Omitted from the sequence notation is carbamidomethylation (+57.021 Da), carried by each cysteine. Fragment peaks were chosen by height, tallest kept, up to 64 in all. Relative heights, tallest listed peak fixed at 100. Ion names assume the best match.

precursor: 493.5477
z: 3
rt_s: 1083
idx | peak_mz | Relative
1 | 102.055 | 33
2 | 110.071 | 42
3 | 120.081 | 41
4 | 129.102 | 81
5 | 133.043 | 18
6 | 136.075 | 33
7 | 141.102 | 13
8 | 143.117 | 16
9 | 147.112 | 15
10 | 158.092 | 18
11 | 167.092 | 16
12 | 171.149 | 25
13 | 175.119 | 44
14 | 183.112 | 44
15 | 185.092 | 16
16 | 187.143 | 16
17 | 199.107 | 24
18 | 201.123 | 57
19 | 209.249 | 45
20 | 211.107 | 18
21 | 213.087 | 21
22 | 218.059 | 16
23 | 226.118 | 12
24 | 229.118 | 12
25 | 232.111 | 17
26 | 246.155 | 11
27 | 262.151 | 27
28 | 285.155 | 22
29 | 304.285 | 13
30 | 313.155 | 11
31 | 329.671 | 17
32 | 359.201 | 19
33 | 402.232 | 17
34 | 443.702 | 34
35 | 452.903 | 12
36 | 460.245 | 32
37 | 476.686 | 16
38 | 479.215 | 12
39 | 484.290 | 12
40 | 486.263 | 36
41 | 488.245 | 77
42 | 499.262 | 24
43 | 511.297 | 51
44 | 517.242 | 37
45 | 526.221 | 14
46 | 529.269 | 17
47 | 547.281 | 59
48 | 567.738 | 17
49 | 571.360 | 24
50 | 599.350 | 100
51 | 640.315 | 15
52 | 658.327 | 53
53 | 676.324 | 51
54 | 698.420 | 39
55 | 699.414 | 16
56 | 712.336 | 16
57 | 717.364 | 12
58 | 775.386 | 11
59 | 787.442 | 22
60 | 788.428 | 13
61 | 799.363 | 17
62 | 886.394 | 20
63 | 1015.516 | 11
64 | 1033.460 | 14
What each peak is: y_1 +R (175.12); y_2 +S (262.15); y_4 +PE (488.25); y_5(2+) +H (313.16); y_6 +S (712.34); y_7 +S (799.36); y_8 +S (886.39); y_8(2+) (443.70); y_9 +F (1033.46); y_9(2+) (517.24); b_2 +EV (229.12); y_1-NH3 (158.09); b_2-H2O (211.11); a_1 (102.06); a_2 (201.12); imm H (110.07); imm F (120.08); imm C(cam) (133.04)
Plausible peptides:
#1 EVGCFSSSHPESR - 0.99
Modified residues: only the fixed ones
Chemical formula: C60H91N19O23S
Theoretical neutral mass: 1477.6256 Da
Bond coverage: 9 of 12
Protein: Putative phosducin (TGGT1_246100, S7W9G8)
Position in protein: 138-150
Taxon: Toxoplasma gondii
Residues whose order the peaks leave open: E1-V2, G3-C4, P10-E11

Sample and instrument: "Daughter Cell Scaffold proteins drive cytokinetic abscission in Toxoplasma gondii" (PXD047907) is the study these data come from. The sample originates from Toxoplasma gondii GT1. Recorded for this sample: material: tachyzoites. The digestion used trypsin. The instrument was Q Exactive.